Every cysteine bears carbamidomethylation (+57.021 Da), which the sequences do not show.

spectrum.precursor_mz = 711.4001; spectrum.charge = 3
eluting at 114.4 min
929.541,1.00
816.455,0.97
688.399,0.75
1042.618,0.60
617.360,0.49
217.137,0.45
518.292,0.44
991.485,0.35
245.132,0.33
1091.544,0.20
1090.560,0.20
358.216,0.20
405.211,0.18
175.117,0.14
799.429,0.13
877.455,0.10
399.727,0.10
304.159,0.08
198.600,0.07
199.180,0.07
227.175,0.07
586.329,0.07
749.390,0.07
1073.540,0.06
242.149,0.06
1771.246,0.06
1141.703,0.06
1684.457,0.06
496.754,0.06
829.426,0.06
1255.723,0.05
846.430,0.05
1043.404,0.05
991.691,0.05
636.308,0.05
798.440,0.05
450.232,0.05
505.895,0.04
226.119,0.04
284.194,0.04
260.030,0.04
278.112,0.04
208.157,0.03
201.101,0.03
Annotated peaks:
- y1, 175.117
- y2, 304.159
- y3, 405.211
- y4, 518.292
- y5, 617.360
- y6, 688.399
- y7, 816.455
- y8, 929.541
- y9, 1042.618
- y10, 1141.703
- y11, 1255.723
- b2, 245.132
- b3, 358.216
- b5, 586.329
- b6, 749.390
- b7, 877.455
- b8, 991.485
- b9, 1090.560
- y7-H2O, 798.440
- y7-NH3, 799.429
- y7-H2O++, 399.727
- b9-NH3, 1073.540
- a2, 217.137
- int. LL-CO, 199.180
- int. LL, 227.175
- int. IQ, 242.149
- int. AVL, 284.194
Putative peptide: MLLLDYQNVLIQAVLTER (confidence 99%)
Calculated mass: 2131.1711 Da | Precursor error: +3.4 ppm | Explained intensity: 88% | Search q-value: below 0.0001 | From protein: Arp2/3 complex 34 kDa subunit (SMACR_00432, A0A8S8ZUI1) | Species: Sordaria macrospora | Neutral mass: 2131.178 Da

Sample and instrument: This one is from Sordaria macrospora. Conditions of this sample: strain: R19027 (wild type); genotype: wild type; genome: PRJNA391581; material: mycelium; time: 7 days; medium: BMM liquid medium; method: trypsin digestion, pH 8. The proteins underwent trypsin digestion.